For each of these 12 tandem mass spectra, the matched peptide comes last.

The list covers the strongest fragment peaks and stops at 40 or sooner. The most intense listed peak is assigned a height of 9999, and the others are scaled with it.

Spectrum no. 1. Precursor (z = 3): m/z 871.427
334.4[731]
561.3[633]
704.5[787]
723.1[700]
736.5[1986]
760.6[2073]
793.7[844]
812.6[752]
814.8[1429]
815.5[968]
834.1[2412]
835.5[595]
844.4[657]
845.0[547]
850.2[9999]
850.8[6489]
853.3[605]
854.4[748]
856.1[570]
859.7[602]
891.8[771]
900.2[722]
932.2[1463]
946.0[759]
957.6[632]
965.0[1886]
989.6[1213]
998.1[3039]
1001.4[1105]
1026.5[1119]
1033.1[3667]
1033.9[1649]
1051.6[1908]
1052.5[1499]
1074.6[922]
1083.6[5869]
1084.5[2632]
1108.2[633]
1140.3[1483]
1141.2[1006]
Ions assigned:
561.3  y5
736.5  y12^2
793.7  y13^2
932.2  y15^2
989.6  y16^2
1033.1  y17^2
1083.6  y18^2
1140.3  y19^2
760.6  y19^3
814.8  y20^3
834.1  y21^3
856.1  b14^2
1074.6  y18-H2O^2
1026.5  b9 or b17^2
Proposed sequence: LGYLTSDEFDKWVRPEDM(ox)LGPK
Confidence: 90%
Competing matches: n/a
Molecular formula: C118H178N28O37S
Bond coverage: 11 of 21
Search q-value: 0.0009
Residues the ladder does not order: E8-F9, K11-R14, P15-D17, M18-K22

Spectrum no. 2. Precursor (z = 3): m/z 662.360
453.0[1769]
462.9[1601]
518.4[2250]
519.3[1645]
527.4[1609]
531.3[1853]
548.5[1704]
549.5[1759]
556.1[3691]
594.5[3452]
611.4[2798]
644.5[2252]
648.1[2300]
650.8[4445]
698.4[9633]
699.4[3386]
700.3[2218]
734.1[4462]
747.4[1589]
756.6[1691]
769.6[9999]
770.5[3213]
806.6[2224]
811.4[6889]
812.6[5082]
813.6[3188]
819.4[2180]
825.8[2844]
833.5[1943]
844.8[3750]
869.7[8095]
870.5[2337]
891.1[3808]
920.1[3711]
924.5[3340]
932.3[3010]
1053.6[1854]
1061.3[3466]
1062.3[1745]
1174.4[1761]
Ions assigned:
611.4  y5
698.4  y6
811.4  y7
924.5  y8
462.9  y8^2
1053.6  y9
527.4  y9^2
734.1  y14^2
769.6  y15^2
833.5  y16^2
556.1  y16^3
891.1  y17^2
594.5  y17^3
648.1  b6
819.4  b9
932.3  b10
1061.3  b11
531.3  b11^2
1174.4  b12
644.5  b13^2
756.6  b15^2
869.7  b17^2
920.1  b18^2
518.4  y9-H2O^2
747.4  b15-H2O^2
699.4  y6 13C
1062.3  b11 13C
Proposed sequence: GFDKAEGGGIELISHIITK
Confidence: 99%
Competing matches: n/a
Molecular formula: C89H145N23O28
Bond coverage: 14 of 18
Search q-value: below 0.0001
Residues the ladder does not order: G1-F2

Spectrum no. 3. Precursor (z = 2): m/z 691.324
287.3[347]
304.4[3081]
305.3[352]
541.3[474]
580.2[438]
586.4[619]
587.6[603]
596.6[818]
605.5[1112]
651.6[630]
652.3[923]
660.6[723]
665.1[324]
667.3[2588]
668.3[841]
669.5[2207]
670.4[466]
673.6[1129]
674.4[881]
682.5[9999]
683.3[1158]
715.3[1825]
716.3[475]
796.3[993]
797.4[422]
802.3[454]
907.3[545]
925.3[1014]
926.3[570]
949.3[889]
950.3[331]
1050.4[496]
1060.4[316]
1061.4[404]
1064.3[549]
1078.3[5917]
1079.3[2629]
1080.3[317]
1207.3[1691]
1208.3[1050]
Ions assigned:
304.4  y2
580.2  y4
667.3  y5
796.3  y6
925.3  y7
541.3  y8^2
605.5  y9^2
586.4  b5
715.3  b6
802.3  b7
949.3  b8
1078.3  b9
1207.3  b10
907.3  y7-H2O
1064.3  y8-NH3
1060.4  b9-H2O
1061.4  b9-NH3
1050.4  a9
682.5  prec-H2O^2
668.3  y5 13C
716.3  b6 13C
797.4  y6 13C
926.3  y7 13C
950.3  b8 13C
1079.3  b9 13C
1208.3  b10 13C
Proposed sequence: ATQREESFEER
Confidence: 99%
Competing matches: n/a
Molecular formula: C56H88N18O23
Bond coverage: 9 of 10
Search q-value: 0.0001
Residues the ladder does not order: A1-T2

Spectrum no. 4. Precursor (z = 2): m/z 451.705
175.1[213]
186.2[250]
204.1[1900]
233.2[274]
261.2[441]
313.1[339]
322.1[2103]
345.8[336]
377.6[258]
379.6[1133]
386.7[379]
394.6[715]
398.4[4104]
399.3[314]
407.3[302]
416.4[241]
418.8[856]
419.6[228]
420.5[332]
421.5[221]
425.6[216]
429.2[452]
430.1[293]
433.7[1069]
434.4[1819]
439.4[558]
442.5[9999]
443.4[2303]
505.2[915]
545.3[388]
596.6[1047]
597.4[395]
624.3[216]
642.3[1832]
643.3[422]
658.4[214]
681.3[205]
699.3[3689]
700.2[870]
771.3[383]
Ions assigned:
204.1  y2
505.2  y5
642.3  y6
322.1  y6^2
771.3  y7
261.2  b2
699.3  b6
186.2  y2-H2O
624.3  y6-H2O
681.3  b6-H2O
233.2  a2
442.5  prec-H2O^2
643.3  y6 13C
700.2  b6 13C
Proposed sequence: MEHSVDGK
Confidence: 95%
Competing matches: n/a
Molecular formula: C36H59N11O14S
Bond coverage: 4 of 7
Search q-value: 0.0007
Residues the ladder does not order: S4-D6, G7-K8

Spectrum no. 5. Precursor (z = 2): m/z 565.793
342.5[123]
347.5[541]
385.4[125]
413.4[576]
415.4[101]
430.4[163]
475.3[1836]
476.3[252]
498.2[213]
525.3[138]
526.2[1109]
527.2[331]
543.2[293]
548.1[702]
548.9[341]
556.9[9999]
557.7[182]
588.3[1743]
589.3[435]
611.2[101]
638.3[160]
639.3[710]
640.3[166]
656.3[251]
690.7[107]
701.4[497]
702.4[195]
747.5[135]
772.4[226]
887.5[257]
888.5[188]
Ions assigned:
475.3  y4
588.3  y5
701.4  y6
772.4  y7
887.5  y8
543.2  b5
656.3  b6
525.3  b5-H2O
526.2  b5-NH3
639.3  b6-NH3
556.9  prec-H2O^2
476.3  y4 13C
527.2  b5-NH3 13C
589.3  y5 13C
640.3  b6-NH3 13C
702.4  y6 13C
888.5  y8 13C
Proposed sequence: QDDALIQTAR
Confidence: 99%
Competing matches: n/a
Molecular formula: C46H79N15O18
Bond coverage: 5 of 9
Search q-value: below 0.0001
Residues the ladder does not order: Q1-D2, Q7-R10

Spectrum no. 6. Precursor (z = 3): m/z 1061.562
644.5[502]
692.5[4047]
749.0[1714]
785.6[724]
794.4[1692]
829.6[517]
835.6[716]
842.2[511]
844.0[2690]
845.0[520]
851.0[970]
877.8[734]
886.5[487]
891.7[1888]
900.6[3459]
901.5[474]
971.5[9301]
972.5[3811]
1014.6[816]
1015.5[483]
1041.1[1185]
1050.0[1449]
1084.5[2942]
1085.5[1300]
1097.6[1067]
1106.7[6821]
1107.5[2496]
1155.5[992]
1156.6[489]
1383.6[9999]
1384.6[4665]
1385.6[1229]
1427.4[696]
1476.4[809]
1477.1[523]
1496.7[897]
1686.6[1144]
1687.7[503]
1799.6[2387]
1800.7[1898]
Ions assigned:
971.5  y9
1084.5  y10
1155.5  y11
1383.6  y13
1496.7  y14
749.0  y14^2
794.4  b14^2
1686.6  b15
844.0  b15^2
1799.6  b16
1014.6  b18^2
1050.0  b19^2
1106.7  b20^2
1041.1  b19-H2O^2
1097.6  b20-H2O^2
692.5  b12^2 or y13^2
900.6  y17^2 or b16^2
1476.4  b27^2 or y27-H2O^2
972.5  y9 13C
1085.5  y10 13C
1156.6  y11 13C
1384.6  y13 13C
1687.7  b15 13C
1800.7  b16 13C
Proposed sequence: VNLIGEHLDYNDGFVLPMALPMVTIVVGR
Confidence: 90%
Competing matches: n/a
Molecular formula: C145H232N36O40S2
Bond coverage: 6 of 28
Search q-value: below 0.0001
Residues the ladder does not order: V1-F14, P17-M18, P21-R29

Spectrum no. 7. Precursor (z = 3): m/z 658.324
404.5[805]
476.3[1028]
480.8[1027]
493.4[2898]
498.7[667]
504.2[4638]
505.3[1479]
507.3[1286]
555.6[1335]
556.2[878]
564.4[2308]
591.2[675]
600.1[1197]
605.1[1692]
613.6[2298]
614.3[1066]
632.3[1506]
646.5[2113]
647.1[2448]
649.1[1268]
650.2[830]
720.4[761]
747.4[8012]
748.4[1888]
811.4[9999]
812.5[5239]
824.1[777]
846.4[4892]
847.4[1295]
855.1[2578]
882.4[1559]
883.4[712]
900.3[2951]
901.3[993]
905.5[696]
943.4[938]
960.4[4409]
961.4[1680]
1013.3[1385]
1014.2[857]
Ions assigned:
632.3  y6
747.4  y7
846.4  y8
960.4  y9
480.8  y9^2
855.1  y15^2
900.3  b7
1013.3  b8
507.3  b8^2
564.4  b9^2
613.6  b10^2
943.4  y9-NH3
748.4  y7 13C
847.4  y8 13C
901.3  b7 13C
961.4  y9 13C
1014.2  b8 13C
Proposed sequence: YTDKYDNINVDDILGSK
Confidence: 99%
Competing matches: n/a
Molecular formula: C86H133N21O32
Bond coverage: 6 of 16
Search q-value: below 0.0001
Residues the ladder does not order: Y1-T2, D3-N7, D12-K17

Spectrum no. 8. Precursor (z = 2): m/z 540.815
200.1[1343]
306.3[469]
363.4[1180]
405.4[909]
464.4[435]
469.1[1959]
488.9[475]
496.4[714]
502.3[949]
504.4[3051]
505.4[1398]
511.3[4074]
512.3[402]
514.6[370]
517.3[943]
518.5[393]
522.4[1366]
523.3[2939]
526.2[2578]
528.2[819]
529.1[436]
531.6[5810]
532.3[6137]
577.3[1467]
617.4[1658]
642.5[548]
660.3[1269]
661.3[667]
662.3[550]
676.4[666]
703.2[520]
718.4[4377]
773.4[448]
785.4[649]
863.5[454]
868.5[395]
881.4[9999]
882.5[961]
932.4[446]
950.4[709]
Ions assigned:
405.4  y3
504.4  y4
617.4  y5
718.4  y6
881.4  y7
200.1  b2
363.4  b3
464.4  b4
577.3  b5
676.4  b6
863.5  y7-H2O
496.4  y8-H2O^2
531.6  prec-H2O^2
505.4  y4 13C
882.5  y7 13C
Proposed sequence: AKYTIVMVR
Confidence: 99%
Competing matches: n/a
Molecular formula: C49H85N13O12S
Bond coverage: 5 of 8
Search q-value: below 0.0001
Residues the ladder does not order: A1-K2, M7-R9

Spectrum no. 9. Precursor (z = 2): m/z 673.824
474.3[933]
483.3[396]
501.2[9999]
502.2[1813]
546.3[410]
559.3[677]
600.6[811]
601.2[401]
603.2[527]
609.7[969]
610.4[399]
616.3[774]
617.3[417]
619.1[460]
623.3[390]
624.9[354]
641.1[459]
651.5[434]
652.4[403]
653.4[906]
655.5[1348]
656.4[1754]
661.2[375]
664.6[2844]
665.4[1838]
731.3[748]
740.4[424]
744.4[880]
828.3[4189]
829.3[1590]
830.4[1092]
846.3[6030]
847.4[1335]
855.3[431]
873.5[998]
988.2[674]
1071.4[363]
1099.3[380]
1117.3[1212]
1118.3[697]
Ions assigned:
501.2  y4
616.3  y5
744.4  y6
873.5  y7
1117.3  y9
559.3  y9^2
623.3  y10^2
474.3  b4
603.2  b5
731.3  b6
846.3  b7
1071.4  b9
483.3  y4-H2O
855.3  y7-H2O
1099.3  y9-H2O
828.3  b7-H2O
664.6  prec-H2O^2
502.2  y4 13C
617.3  y5 13C
847.4  b7 13C
1118.3  y9 13C
Proposed sequence: TKEDEKDPQEK
Confidence: 99%
Competing matches: n/a
Molecular formula: C55H91N15O24
Bond coverage: 7 of 10
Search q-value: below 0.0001
Residues the ladder does not order: E3-D4, P8-Q9, E10-K11

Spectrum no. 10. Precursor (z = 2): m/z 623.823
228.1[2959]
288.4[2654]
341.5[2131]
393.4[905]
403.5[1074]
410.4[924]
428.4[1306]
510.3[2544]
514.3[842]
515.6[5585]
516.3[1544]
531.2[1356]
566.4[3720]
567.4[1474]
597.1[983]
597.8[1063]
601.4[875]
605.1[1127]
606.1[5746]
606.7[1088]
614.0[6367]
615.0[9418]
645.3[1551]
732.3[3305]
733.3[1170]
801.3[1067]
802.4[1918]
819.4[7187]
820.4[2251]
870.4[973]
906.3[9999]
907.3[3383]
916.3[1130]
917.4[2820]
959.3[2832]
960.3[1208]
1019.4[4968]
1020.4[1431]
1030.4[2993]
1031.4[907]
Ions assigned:
288.4  y2
531.2  y4
645.3  y5
732.3  y6
819.4  y7
906.3  y8
1019.4  y9
510.3  y9^2
228.1  b2
428.4  b4
959.3  b9
514.3  y4-NH3
801.3  y7-H2O
802.4  y7-NH3
410.4  y7^2 or b4-H2O
615.0  prec-H2O^2
733.3  y6 13C
820.4  y7 13C
907.3  y8 13C
960.3  b9 13C
1020.4  y9 13C
Proposed sequence: LNLSSSNQDIR
Confidence: 99%
Competing matches: n/a
Molecular formula: C50H87N17O20
Bond coverage: 7 of 10
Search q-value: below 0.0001
Residues the ladder does not order: L1-N2, Q8-D9, I10-R11

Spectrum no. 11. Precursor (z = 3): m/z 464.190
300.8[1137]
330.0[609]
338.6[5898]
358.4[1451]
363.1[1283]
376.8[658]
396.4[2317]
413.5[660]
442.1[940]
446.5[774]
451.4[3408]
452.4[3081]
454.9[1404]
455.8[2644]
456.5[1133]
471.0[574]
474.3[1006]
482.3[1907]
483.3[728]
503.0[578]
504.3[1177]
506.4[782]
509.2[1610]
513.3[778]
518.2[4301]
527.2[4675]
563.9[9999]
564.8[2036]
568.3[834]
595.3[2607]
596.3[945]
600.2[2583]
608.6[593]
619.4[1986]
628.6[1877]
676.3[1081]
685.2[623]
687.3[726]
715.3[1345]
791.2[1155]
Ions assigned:
451.4  y3
600.2  y4
300.8  y4^2
715.3  y5
358.4  y5^2
474.3  b4
676.3  b6
338.6  b6^2
791.2  b7
396.4  b7^2
471.0  b8^2
527.2  b9^2
518.2  b9-H2O^2
Proposed sequence: RMGESDDC(mmts)IYR
Confidence: 99%
Competing matches: n/a
Molecular formula: C54H87N17O20S3
Bond coverage: 5 of 10
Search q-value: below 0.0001
Residues the ladder does not order: R1-E4, S5-D6, Y10-R11

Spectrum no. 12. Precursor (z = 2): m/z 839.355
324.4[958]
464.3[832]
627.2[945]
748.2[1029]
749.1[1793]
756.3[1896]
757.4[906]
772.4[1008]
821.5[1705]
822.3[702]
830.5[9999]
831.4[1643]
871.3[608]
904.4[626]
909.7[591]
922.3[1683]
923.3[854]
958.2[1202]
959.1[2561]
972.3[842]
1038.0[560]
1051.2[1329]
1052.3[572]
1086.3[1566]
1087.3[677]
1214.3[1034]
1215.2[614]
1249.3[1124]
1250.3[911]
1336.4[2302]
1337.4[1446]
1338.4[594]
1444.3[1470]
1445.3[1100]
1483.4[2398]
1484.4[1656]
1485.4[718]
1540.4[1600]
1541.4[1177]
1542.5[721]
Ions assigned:
464.3  y4
627.2  y5
756.3  y6
871.3  y7
972.3  y8
1086.3  y9
1249.3  y10
1336.4  y11
1483.4  y12
1540.4  y13
922.3  b8
1051.2  b9
1214.3  b10
1444.3  b12
904.4  b8-H2O
830.5  prec-H2O^2
757.4  y6 13C
923.3  b8 13C
1052.3  b9 13C
1087.3  y9 13C
1215.2  b10 13C
1250.3  y10 13C
1337.4  y11 13C
1445.3  b12 13C
1484.4  y12 13C
1541.4  y13 13C
Proposed sequence: HGFSYNTDEYTESK
Confidence: 99%
Competing matches: n/a
Molecular formula: C73H100N18O28
Bond coverage: 11 of 13
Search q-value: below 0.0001
Residues the ladder does not order: T11-E12, S13-K14

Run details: The sample was sourced from Bemisia tabaci. The peptides result from digestion with trypsin. Data were collected on LTQ Orbitrap Velos. The fragment scans are low resolution (about ±0.5 m/z).